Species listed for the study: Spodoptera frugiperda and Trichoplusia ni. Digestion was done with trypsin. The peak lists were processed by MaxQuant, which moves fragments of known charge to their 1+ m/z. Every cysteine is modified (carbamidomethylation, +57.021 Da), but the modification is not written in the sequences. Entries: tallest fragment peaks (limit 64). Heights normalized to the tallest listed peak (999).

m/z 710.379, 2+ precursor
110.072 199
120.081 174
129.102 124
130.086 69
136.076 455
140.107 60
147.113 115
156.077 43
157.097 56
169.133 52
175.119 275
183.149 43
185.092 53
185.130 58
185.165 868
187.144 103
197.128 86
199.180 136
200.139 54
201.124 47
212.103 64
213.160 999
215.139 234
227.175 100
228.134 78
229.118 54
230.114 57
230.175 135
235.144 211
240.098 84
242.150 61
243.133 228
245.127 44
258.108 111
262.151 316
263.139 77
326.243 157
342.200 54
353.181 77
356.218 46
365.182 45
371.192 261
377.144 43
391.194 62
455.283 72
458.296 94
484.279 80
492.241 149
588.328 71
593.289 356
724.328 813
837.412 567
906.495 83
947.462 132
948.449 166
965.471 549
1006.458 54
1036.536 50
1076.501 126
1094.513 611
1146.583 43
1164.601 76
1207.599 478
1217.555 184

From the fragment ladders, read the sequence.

With a charge of 2+, the precursor at m/z 710.379 amounts to 1418.743 Da as a neutral molecule.

Starting from water plus a proton (19.018), the y series reads from the C-terminus:
y1 175.119: +156.101 = R
y2 262.151: +87.032 = S
y3 391.194: +129.043 = E
y4 492.241: +101.047 = T
y5 593.289: +101.048 = T
y6 724.328: +131.039 = M
y7 837.412: +113.084 = L/I
y8 965.471: +128.059 = Q
y9 1094.513: +129.042 = E
y10 1207.599: +113.086 = L/I
From: last y ion; to: whole peptide (MH+); difference: 212.15 = a gap, perhaps L/I + V

b ladder as read from the N-terminus, with a proton (1.007) as the base:
b2 213.160: +212.153 = a gap, perhaps L/I + V
b3 326.243: +113.083 = L/I
b4 455.283: +129.040 = E

What the steps support is <212.153>LEQLMTTESR; they leave the rest open. Leu and Ile weigh the same, so both are written L.

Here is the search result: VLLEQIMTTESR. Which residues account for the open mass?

Gap 212.153 -> VL (212.152)
Calculated mass 1418.744 Da; observed 1418.743 Da.

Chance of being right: 99%
Assigned peaks:
  175.119 y1
  262.151 y2
  391.194 y3
  492.241 y4
  593.289 y5
  724.328 y6
  837.412 y7
  965.471 y8
  1094.513 y9
  1207.599 y10
  213.160 b2
  326.243 b3
  455.283 b4
  245.127 y2-17
  947.462 y8-18
  948.449 y8-17
  1076.501 y9-18
  185.165 a2
  199.180 int. LL-28
  215.139 int. LE-28
  227.175 int. LL
  230.114 int. EQ-28
  240.098 int. EQ-18
  242.150 int. QI
  243.133 int. LE
  258.108 int. EQ
  353.181 int. LEQ-18
  356.218 int. LLE
  371.192 int. LEQ
  484.279 int. LLEQ